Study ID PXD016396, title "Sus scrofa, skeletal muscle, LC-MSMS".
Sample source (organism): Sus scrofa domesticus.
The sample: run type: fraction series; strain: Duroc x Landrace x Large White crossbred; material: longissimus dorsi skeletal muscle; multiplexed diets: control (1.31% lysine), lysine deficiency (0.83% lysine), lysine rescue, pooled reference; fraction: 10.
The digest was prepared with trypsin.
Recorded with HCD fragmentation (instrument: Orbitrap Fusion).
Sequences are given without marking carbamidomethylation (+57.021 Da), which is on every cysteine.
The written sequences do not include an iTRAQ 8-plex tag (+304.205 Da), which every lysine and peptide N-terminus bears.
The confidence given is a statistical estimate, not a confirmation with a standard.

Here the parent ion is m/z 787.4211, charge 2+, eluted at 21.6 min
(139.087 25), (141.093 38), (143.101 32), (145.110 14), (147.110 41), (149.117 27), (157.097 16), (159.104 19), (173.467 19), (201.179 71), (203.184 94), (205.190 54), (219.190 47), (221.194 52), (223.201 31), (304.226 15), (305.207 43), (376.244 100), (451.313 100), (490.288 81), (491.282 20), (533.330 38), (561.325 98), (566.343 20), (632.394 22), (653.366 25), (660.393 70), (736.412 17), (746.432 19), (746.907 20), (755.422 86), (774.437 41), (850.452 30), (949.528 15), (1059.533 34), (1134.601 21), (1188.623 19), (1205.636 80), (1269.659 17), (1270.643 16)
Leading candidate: ANAVNM(ox)SDK [secure, 99%]
PTMs: oxidation on M6
Calculated mass: 1572.8391 Da
Error: -7.3 ppm
Share of listed intensity explained: 51%
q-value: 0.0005
Measured neutral mass: 1572.828 Da
Stretches of unproven order: none
Peak identities:
- 451.313: y1
- 566.343: y2
- 653.366: y3
- 376.244: b1
- 490.288: b2
- 561.325: b3
- 660.393: b4
- 774.437: b5
- 736.412: y4-CH4SO
- 850.452: y5-CH4SO
- 1134.601: y8-CH4SO
- 1059.533: b8-CH4SO
- 533.330: a3
- 632.394: a4
- 755.422: precursor-CH4SO++
- 305.207: whole tag